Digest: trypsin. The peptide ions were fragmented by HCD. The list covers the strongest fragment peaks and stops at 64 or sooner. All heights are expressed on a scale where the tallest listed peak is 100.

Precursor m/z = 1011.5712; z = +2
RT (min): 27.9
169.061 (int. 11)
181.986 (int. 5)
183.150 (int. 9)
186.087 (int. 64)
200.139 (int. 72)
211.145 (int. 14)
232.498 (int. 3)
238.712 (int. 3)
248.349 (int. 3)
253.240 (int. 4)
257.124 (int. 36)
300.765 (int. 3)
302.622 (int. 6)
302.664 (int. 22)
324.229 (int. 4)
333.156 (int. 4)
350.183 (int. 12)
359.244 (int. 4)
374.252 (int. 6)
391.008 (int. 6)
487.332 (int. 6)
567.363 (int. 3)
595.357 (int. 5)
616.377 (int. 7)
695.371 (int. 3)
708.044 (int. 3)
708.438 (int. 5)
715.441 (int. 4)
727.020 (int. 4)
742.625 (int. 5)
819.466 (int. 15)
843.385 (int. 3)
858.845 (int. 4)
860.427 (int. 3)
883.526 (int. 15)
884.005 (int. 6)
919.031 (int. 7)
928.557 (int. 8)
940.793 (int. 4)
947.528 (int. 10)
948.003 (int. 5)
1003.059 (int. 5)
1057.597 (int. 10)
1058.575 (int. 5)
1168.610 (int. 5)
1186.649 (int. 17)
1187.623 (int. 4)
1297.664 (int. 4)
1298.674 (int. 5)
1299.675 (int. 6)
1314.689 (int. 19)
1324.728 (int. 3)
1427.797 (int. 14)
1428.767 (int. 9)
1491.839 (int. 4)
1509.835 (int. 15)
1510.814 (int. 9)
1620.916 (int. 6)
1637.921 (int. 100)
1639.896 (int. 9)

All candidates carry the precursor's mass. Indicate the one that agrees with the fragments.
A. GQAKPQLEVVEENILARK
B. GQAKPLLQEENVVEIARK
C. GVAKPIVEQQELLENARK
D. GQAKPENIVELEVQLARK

Choice B, GQAKPLLQEENVVEIARK. In terms of matched b and y ions, the counts are 8 for A, 16 for B, 1 for C and 8 for D.

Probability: 0.99
Assignments:
169.06	b2-17
183.15	int. PL-28
186.09	b2
200.14	int. AK
211.15	int. PL
257.12	b3
324.23	int. PLL
374.25	y3
487.33	y4
567.36	a6
595.36	b6
616.38	y5
695.37	b13-17^2
708.44	b7
715.44	y6
819.47	y14^2
919.03	y16^2
928.56	y8
947.53	b9-18
1003.06	parent-17^2
1057.60	y9
1186.65	y10
1297.66	y11-17
1298.67	y11-17 isotope
1299.68	y11-17 2nd isotope
1314.69	y11
1427.80	y12
1637.92	y14